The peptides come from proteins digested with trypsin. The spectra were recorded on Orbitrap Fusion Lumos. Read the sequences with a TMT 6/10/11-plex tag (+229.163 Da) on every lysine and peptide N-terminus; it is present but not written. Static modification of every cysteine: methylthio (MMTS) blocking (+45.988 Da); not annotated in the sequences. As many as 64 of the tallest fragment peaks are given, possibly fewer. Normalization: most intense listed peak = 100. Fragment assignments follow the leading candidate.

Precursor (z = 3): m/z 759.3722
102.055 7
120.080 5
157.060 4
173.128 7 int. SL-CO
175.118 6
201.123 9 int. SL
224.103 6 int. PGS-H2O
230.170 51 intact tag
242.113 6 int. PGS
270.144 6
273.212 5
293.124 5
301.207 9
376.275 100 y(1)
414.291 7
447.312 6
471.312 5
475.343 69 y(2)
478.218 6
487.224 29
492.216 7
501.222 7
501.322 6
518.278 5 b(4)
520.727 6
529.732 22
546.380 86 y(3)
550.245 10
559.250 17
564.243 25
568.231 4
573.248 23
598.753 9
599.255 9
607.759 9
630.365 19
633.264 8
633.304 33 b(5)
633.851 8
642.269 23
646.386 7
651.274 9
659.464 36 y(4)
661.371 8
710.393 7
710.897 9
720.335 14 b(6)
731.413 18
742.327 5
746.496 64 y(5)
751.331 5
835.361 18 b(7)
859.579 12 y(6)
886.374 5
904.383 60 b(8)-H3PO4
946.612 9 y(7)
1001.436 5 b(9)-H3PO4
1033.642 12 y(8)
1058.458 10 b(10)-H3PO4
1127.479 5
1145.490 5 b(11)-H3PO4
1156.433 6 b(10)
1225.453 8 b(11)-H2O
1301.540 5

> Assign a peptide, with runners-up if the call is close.
GSSGDSDS(+79.97)PGSSSLSLAVK
Estimated probability: 0.99